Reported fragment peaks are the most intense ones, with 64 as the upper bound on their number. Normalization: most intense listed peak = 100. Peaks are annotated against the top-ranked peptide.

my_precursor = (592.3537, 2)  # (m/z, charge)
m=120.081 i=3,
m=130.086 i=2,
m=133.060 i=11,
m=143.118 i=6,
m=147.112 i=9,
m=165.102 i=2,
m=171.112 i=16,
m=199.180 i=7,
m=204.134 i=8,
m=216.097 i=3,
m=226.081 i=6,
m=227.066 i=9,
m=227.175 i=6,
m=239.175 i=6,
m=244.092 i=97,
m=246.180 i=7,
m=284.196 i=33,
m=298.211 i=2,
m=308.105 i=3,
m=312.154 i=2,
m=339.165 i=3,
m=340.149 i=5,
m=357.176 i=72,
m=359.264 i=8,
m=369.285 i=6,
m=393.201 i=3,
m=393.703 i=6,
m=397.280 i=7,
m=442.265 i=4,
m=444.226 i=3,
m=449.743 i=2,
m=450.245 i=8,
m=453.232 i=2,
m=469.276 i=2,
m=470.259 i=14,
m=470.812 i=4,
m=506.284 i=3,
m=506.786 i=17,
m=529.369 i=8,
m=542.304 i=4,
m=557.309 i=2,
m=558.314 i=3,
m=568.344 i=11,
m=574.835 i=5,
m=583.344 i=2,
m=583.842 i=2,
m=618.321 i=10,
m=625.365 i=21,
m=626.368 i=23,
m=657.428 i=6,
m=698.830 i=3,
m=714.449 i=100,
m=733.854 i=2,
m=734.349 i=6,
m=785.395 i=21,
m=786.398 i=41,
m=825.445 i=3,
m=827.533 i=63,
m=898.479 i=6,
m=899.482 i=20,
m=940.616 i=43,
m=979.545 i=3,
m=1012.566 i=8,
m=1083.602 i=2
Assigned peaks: 147.11: y(1) +K; 246.18: y(2) +V; 359.26: y(3) +I; 529.37: y(5) +GI; 657.43: y(6) +Q; 714.45: y(7) +G; 827.53: y(8) +I; 940.62: y(9) +L; 470.81: y(9)(2+); 244.09: b(2) +DQ; 357.18: b(3) +L; 470.26: b(4) +I; 825.45: b(8); 130.09: y(1)-NH3; 226.08: b(2)-H2O; 227.07: b(2)-NH3; 339.17: b(3)-H2O; 340.15: b(3)-NH3; 453.23: b(4)-NH3; 216.10: a(2); 442.27: a(4); 583.34: precursor-H2O(2+); 583.84: precursor-NH3(2+); 143.12: internal IG-CO; 171.11: internal IG; 199.18: internal LI-CO; 227.18: internal LI; 284.20: internal LIG
Candidate peptides:
- DQLIGQGIIVK: 99%
Modifications: none
Molecular formula: C53H94N14O16
Calculated mass: 1182.6972 Da
Explained intensity: 65%
Observed mass: 1182.693 Da

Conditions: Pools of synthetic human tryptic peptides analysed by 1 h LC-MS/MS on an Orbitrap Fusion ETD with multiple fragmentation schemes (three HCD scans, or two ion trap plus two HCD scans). The sample: run type: standard. Precursor fragmentation: HCD. Source: synthetic peptides.